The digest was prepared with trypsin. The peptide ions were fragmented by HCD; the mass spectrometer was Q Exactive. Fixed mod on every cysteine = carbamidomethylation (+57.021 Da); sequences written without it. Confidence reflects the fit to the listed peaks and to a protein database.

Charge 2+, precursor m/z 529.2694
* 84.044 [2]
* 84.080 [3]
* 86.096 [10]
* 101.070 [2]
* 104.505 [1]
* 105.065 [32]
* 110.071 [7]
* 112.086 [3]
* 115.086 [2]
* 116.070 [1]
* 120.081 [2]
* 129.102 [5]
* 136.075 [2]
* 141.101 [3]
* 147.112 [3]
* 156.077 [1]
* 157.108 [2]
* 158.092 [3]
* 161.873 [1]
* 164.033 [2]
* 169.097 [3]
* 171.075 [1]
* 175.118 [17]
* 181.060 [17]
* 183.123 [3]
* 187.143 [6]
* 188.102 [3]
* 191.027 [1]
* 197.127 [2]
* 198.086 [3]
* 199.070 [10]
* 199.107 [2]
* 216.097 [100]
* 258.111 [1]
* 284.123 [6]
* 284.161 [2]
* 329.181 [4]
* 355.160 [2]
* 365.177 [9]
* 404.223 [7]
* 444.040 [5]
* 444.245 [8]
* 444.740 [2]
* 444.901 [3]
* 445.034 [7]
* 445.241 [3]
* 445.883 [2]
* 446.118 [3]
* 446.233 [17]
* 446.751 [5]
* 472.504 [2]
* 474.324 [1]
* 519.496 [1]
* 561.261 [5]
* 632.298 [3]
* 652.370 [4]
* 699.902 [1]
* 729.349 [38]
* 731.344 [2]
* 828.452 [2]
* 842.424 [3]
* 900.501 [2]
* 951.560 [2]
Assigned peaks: y(1) +R = 175.118 | y(4) +AAE = 446.233 | y(5) +D = 561.261 | y(6) +A = 632.298 | y(7) +P = 729.349 | y(7)^2 = 365.177 | y(8) +I = 842.424 | b(2) +SQ = 216.097 | b(3) +I = 329.181 | y(1)-H2O = 157.108 | y(1)-NH3 = 158.092 | b(2)-H2O = 198.086 | b(2)-NH3 = 199.070 | a(2) = 188.102 | int PA-CO = 141.101 | int PA = 169.097 | int PAD = 284.123 | int PADA = 355.160 | imm. E-H2O = 84.044 | imm. L/I = 86.096 | imm. Q = 101.070 | imm. R-NH3 = 112.086
Proposed sequence: SQIPADAAER
Probability: 0.99
Formula: C43H72N14O17
Calculated monoisotopic mass: 1056.5200 Da
Precursor mass error: +4.0 ppm
Intensity explained: 61%
Bonds covered: 6 of 9
Neutral mass: 1056.524 Da